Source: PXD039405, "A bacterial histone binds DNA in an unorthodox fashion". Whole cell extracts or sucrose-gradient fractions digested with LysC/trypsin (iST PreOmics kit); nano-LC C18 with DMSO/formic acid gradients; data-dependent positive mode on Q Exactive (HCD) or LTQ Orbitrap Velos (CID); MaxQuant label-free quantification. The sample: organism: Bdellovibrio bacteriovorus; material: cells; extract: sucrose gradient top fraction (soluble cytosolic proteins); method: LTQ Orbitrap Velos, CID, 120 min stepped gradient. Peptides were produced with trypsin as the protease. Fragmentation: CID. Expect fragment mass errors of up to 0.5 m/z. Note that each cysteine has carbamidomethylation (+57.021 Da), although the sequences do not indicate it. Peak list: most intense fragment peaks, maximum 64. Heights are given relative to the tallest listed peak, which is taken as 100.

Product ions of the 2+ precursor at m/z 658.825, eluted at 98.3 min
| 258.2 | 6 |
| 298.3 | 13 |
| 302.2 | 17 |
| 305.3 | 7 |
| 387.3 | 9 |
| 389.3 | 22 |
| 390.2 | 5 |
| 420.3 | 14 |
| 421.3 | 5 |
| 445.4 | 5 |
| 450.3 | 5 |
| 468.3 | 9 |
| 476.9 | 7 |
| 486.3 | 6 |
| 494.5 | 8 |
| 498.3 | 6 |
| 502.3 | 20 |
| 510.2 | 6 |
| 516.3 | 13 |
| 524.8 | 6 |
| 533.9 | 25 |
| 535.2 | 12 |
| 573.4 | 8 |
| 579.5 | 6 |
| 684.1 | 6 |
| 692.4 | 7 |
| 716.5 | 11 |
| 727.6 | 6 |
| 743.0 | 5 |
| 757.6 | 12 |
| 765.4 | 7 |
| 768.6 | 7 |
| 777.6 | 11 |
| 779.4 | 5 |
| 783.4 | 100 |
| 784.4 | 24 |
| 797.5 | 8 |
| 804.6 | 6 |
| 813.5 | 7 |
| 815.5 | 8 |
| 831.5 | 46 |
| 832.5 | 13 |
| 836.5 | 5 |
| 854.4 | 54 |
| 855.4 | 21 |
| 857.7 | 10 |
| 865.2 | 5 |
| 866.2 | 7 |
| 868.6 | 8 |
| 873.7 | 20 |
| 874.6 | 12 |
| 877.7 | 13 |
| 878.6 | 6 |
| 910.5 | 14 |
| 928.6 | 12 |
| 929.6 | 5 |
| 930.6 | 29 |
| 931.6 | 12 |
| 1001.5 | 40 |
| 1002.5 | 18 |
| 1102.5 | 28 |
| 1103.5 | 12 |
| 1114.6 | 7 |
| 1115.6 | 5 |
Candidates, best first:
1. LTTFAFTDDGTK [0.99]
PTMs: none | Molecular formula: C59H89N13O21 | Explained intensity: 43% | Backbone bonds with an ion: 7 of 11 | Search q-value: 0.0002 | Protein match: Putative TolB protein (Bd3356, Q6MI23) | Protein positions: 849-860
Interpreted peaks: 305.3 is y3, 420.3 is y4, 535.2 is y5, 783.4 is y7, 854.4 is y8, 1001.5 is y9, 1102.5 is y10, 765.4 is y7-H2O, 836.5 is y8-H2O, 298.3 is b3-H2O, 445.4 is b4-H2O, 516.3 is b5-H2O, 421.3 is y4 iso1, 784.4 is y7 iso1, 855.4 is y8 iso1, 1002.5 is y9 iso1, 1103.5 is y10 iso1